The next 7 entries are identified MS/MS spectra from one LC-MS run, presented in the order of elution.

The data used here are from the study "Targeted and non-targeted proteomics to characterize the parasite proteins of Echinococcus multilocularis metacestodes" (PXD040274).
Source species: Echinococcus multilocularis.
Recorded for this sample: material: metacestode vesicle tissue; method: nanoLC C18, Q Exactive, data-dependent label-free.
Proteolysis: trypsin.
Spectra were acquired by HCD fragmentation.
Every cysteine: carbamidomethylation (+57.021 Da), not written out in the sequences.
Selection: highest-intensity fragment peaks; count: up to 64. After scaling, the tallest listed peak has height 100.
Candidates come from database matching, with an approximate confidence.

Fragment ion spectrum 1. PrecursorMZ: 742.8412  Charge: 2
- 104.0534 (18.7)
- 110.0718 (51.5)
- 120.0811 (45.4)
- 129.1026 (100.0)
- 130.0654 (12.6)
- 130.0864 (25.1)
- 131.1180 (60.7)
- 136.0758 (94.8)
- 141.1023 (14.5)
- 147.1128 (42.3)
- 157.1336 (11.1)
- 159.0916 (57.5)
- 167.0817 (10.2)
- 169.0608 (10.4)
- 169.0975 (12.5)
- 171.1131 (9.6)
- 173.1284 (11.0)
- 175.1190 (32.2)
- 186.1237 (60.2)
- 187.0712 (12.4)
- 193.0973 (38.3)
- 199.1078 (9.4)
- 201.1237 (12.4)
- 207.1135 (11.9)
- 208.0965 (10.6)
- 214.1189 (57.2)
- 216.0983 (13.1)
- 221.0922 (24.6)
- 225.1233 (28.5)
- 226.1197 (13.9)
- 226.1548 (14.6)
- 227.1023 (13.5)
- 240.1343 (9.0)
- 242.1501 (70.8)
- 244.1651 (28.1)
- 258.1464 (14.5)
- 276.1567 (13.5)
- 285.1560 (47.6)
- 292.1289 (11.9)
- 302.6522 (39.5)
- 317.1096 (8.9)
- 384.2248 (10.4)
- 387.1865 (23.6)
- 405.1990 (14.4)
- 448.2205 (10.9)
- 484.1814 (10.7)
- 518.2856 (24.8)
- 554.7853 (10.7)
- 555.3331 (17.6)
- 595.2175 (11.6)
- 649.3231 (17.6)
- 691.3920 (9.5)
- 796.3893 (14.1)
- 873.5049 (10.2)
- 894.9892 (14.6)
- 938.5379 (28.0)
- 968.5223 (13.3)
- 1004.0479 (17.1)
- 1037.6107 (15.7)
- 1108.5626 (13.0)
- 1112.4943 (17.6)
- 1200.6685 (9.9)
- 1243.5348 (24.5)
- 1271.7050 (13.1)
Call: IQMSNDFMIEEK
Estimated probability: 99%
Fragment matches:
104.05 → M immonium
120.08 → F immonium
129.10 → y1-H2O+
130.09 → y1-NH3+
147.11 → y1+
225.12 → b2-NH3+
242.15 → b2+
258.15 → y2-H2O+
276.16 → y2+
317.11 → internal SND
387.19 → y3-H2O+
405.20 → y3+
518.29 → y4+
649.32 → y5+
796.39 → y6+
1112.49 → y9+
1243.53 → y10+

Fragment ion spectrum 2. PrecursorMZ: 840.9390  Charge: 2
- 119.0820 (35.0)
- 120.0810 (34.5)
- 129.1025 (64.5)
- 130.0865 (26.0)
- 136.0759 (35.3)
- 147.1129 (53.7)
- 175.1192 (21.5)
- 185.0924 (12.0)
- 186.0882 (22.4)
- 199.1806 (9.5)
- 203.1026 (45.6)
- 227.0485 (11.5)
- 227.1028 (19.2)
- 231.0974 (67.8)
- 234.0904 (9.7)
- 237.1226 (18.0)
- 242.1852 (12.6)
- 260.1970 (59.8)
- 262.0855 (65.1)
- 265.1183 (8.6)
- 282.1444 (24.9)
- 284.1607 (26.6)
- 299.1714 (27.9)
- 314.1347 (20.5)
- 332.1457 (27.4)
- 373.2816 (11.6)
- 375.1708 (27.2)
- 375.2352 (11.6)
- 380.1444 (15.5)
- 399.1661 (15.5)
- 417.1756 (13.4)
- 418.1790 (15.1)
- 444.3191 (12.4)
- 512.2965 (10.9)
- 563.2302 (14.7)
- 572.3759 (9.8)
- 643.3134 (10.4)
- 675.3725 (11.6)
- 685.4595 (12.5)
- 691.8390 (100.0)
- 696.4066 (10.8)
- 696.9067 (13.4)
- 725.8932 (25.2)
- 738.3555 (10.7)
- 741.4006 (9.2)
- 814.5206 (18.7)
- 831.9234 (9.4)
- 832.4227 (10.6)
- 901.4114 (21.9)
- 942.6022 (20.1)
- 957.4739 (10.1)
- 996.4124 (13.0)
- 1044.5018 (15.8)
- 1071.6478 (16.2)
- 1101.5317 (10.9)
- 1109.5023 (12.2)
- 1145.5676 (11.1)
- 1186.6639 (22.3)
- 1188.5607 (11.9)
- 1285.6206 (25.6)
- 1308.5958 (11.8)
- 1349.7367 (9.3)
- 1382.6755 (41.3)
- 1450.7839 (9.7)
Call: TETYDEKEIQAILK
Estimated probability: 99%
Fragment matches:
129.10 → y1-H2O+
130.09 → y1-NH3+
136.08 → Y immonium
147.11 → y1+
203.10 → a2+
231.10 → b2+
242.19 → y2-H2O+
260.20 → y2+
314.13 → b3-H2O+
332.15 → b3+
373.28 → y3+
380.14 → internal TYD
444.32 → y4+
572.38 → y5+
675.37 → y11++
685.46 → y6+
725.89 → y12++
831.92 → precursor-H2O++
832.42 → precursor-NH3++
942.60 → y8+
996.41 → b8+
1071.65 → y9+
1109.50 → b9+
1186.66 → y10+
1308.60 → b11+
1349.74 → y11+
1450.78 → y12+
Probable second peptide in the scan: QGLPPSSIYNSFSGAR (2+, m/z 840.92): y1+ 175.12, b2+ 186.09, b3+ 299.17, y7+ 738.36, y8+ 901.41, y10+ 1101.53, y11+ 1188.56, y12+ 1285.62, y13+ 1382.68

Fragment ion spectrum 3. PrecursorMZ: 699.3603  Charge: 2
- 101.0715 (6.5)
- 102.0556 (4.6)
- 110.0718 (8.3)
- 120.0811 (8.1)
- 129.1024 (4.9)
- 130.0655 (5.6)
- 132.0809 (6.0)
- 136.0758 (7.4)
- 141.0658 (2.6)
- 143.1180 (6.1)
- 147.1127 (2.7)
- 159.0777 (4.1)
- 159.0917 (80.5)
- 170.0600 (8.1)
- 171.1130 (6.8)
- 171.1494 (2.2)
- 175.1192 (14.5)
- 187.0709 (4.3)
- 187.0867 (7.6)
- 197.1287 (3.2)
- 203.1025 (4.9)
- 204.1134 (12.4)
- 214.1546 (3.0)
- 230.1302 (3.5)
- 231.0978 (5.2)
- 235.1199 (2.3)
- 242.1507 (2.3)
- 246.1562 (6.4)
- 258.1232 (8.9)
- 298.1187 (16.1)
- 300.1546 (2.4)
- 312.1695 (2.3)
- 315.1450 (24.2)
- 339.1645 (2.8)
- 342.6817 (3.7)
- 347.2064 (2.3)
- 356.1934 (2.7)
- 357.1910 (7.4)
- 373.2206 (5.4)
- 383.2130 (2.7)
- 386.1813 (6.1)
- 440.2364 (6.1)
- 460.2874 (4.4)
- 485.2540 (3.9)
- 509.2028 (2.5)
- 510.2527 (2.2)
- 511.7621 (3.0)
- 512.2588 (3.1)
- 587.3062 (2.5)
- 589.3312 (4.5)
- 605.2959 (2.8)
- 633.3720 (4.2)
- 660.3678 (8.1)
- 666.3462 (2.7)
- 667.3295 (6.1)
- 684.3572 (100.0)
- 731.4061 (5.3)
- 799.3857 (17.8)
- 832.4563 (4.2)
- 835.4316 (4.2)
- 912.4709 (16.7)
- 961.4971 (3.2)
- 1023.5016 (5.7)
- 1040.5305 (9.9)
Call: VAWQIDPFGHAR at M+1
Estimated probability: 90%
Fragment matches:
101.07 → Q immonium
110.07 → H immonium
120.08 → F immonium
143.12 → a2+
159.09 → W immonium
171.11 → b2+
175.12 → y1+
214.15 → internal QI-CO
230.13 → internal AW-CO
242.15 → internal QI
246.16 → y2+
258.12 → internal AW
315.15 → internal WQ
342.68 → y6++
357.19 → b3+
383.21 → y3+
386.18 → internal AWQ
440.24 → y4+
485.25 → b4+
511.76 → y9-H2O++
512.26 → y9-NH3++
587.31 → y5+
605.30 → y10-NH3++
667.33 → y6-NH3+
684.36 → y6+
799.39 → y7+
912.47 → y8+
1023.50 → y9-NH3+
1040.53 → y9+
Probable second peptide in the scan: TESSDGATGSLEETAAEITAR (3+, m/z 699.33): b2+ 231.10, y3+ 347.21, y4+ 460.29, y5+ 589.33, y6+ 660.37, y7+ 731.41, y8+ 832.46, y9+ 961.50

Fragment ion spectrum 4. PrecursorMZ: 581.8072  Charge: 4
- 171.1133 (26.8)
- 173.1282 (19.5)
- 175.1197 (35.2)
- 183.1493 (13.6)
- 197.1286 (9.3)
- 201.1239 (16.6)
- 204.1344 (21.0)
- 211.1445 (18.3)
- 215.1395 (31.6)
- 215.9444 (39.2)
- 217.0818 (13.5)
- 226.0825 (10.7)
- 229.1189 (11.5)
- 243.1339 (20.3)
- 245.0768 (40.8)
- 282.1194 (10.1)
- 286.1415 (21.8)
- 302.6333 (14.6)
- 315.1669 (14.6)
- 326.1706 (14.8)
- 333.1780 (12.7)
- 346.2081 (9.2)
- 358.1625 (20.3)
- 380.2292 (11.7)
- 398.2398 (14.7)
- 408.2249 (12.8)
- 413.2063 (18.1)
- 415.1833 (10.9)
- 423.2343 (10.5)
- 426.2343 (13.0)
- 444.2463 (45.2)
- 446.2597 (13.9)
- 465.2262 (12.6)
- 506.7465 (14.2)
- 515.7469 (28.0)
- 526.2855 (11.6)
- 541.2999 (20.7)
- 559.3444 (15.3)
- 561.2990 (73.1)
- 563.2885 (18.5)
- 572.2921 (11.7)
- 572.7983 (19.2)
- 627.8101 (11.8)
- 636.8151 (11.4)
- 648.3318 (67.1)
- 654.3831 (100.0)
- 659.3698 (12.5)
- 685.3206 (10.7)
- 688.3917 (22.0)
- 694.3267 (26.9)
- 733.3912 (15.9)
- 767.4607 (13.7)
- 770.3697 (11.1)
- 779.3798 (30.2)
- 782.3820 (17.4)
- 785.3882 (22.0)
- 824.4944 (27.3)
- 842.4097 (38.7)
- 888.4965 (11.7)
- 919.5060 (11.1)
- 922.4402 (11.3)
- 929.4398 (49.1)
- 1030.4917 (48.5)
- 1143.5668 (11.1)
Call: KLSDPLIGLDELTSGHSPSTTR
Estimated probability: 99%
Fragment matches:
171.11 → internal IG
173.13 → internal LS-CO
175.12 → y1+
183.15 → internal PL-CO
197.13 → internal LT-H2O
201.12 → internal LS
211.14 → internal PL
215.14 → internal LT
217.08 → internal DE-CO
229.12 → internal LD
243.13 → internal EL
245.08 → internal DE
282.12 → internal SGH
286.14 → internal GLD
326.17 → internal DPL
358.16 → internal LDE
413.21 → internal LSDP
415.18 → internal GLDE
426.23 → b4-H2O+
444.25 → b4+
465.23 → y9++
506.75 → y10-H2O++
515.75 → y10++
541.30 → b5+
561.30 → y5+
563.29 → y11-H2O++
572.29 → y11++
627.81 → y12-H2O++
636.82 → y12++
648.33 → y6+
654.38 → b6+
685.32 → y13-H2O++
694.33 → y13++
733.39 → b14-NH3++
767.46 → b7+
770.37 → y15-H2O++
779.38 → y15++
785.39 → y7+
824.49 → b8+
842.41 → y8+
929.44 → y9+
1030.49 → y10+
1143.57 → y11+

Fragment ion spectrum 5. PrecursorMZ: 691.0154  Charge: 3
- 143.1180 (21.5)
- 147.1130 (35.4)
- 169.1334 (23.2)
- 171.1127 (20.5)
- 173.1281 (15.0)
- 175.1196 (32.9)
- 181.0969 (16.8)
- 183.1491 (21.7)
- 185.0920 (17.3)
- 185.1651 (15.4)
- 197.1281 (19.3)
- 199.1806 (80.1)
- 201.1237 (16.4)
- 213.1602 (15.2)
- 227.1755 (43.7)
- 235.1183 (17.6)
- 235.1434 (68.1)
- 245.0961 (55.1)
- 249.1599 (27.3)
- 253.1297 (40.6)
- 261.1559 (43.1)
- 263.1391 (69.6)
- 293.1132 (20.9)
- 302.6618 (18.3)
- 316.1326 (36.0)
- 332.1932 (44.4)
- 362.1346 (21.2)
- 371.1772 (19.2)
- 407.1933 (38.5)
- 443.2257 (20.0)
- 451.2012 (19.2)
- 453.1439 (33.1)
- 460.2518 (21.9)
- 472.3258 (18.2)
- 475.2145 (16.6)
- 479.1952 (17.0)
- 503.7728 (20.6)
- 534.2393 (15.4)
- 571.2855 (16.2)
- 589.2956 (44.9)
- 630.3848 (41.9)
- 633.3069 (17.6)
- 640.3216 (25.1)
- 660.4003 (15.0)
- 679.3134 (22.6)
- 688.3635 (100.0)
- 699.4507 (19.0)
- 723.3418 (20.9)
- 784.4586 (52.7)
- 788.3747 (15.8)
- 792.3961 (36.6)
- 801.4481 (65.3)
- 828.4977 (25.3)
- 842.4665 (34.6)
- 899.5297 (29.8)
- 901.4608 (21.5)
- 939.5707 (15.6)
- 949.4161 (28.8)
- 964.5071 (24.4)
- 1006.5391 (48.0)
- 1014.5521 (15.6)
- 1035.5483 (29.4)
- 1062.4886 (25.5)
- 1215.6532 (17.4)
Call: LLYECIPM[Oxidation]AYIVEQAGGK
Estimated probability: 99%
Fragment matches:
147.11 → y1+
199.18 → a2+
227.18 → b2+
261.16 → y3+
316.13 → internal PM[Oxidation]A
332.19 → y4+
371.18 → internal CIP
443.23 → y5-NH3+
453.14 → internal YEC
460.25 → y5+
479.20 → internal PM[Oxidation]AY
571.29 → y6-H2O+
589.30 → y6+
640.32 → y12++
679.31 → b5+
688.36 → y7+
792.40 → b6+
801.45 → y8+
964.51 → y9+
1035.55 → y10+

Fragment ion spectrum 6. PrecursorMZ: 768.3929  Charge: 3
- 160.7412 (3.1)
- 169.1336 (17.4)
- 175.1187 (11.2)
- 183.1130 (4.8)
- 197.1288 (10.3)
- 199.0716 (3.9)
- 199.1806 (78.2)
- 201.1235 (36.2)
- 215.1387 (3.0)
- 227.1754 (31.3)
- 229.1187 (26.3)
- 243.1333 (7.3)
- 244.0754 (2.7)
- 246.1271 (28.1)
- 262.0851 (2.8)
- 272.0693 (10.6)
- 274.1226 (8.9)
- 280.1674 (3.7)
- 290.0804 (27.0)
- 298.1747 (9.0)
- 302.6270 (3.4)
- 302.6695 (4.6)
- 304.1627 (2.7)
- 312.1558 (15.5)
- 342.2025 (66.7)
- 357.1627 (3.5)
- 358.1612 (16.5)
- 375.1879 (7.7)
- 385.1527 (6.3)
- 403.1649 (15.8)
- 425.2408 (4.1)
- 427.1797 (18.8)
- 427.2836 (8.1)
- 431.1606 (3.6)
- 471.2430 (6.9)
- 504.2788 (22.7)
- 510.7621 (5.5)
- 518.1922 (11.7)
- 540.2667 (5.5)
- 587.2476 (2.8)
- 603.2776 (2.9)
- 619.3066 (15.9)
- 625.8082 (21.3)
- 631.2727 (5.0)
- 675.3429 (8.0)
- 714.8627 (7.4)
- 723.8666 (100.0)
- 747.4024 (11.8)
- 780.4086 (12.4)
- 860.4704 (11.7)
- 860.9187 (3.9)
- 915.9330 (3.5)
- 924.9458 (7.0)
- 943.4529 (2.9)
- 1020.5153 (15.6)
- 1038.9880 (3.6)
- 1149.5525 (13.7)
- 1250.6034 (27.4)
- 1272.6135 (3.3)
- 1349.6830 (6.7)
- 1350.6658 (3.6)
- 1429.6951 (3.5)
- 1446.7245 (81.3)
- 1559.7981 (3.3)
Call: LLDIECIPVTECLKDTVER
Estimated probability: 99%
Fragment matches:
169.13 → internal PV-CO
175.12 → y1+
183.11 → internal VT-H2O
197.13 → internal PV
199.18 → a2+
201.12 → internal VT
215.14 → internal IE-CO
227.18 → b2+
229.12 → internal LD
243.13 → internal IE
246.13 → internal CI-CO
262.09 → internal EC-CO
272.07 → internal EC-H2O
274.12 → internal CI
280.17 → internal PVT-H2O
290.08 → internal EC
298.17 → internal PVT
304.16 → y2+
342.20 → b3+
358.16 → internal DIE
385.15 → internal IEC-H2O
403.16 → internal IEC
471.24 → internal LDIE
504.28 → y4+
510.76 → y8++
518.19 → internal DIEC
587.25 → internal PVTEC
619.31 → y5+
625.81 → y10++
675.34 → y11++
714.86 → y12-H2O++
723.87 → y12++
747.40 → y6+
780.41 → y13++
915.93 → y15-H2O++
924.95 → y15++
1020.52 → y8+
1038.99 → y17++
1149.55 → y9+
1250.60 → y10+
1349.68 → y11+
1429.70 → y12-NH3+
1446.72 → y12+
1559.80 → y13+

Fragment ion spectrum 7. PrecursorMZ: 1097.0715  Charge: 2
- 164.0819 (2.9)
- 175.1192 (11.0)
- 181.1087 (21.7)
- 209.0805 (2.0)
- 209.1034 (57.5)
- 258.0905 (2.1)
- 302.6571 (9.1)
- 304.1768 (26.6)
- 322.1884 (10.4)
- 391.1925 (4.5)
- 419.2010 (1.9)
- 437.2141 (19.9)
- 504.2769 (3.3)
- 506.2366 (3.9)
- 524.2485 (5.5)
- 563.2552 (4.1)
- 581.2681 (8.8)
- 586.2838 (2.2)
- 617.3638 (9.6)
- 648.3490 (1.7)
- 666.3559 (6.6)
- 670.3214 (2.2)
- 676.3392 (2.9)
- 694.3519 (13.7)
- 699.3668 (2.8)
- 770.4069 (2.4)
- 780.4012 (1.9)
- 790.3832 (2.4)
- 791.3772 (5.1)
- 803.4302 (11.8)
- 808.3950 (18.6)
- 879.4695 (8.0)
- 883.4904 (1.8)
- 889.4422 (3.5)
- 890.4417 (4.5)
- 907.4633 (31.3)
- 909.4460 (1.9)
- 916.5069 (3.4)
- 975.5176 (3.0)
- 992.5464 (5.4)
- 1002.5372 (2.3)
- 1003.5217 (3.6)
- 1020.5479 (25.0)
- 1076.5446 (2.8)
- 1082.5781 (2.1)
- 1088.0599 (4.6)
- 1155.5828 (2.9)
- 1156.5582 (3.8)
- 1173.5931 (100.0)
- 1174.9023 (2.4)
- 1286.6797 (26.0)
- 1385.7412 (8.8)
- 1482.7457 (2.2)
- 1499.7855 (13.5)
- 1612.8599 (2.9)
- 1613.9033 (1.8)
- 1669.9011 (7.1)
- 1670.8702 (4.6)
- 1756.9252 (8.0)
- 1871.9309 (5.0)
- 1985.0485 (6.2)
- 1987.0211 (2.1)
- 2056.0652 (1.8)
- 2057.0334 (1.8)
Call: HALDSGLNVIPCIGELLSER
Estimated probability: 99%
Fragment matches:
175.12 → y1+
181.11 → a2+
209.10 → b2+
258.09 → internal PC
304.18 → b3-H2O+
322.19 → b3+
391.19 → y3+
419.20 → b4-H2O+
437.21 → b4+
504.28 → y4+
506.24 → b5-H2O+
524.25 → b5+
563.26 → b6-H2O+
581.27 → b6+
617.36 → y5+
666.36 → a7+
670.32 → internal PCIGEL
676.34 → b7-H2O+
694.35 → b7+
780.40 → a8+
790.38 → b8-H2O+
791.38 → b8-NH3+
803.43 → y7+
808.40 → b8+
879.47 → a9+
889.44 → b9-H2O+
890.44 → b9-NH3+
907.46 → b9+
916.51 → y8+
992.55 → a10+
1002.54 → b10-H2O+
1003.52 → b10-NH3+
1020.55 → b10+
1076.54 → y9+
1088.06 → precursor-H2O++
1155.58 → y10-H2O+
1156.56 → y10-NH3+
1173.59 → y10+
1286.68 → y11+
1385.74 → y12+
1482.75 → y13-NH3+
1499.79 → y13+
1612.86 → y14+
1669.90 → y15+
1756.93 → y16+
1871.93 → y17+
1985.05 → y18+
2056.07 → y19+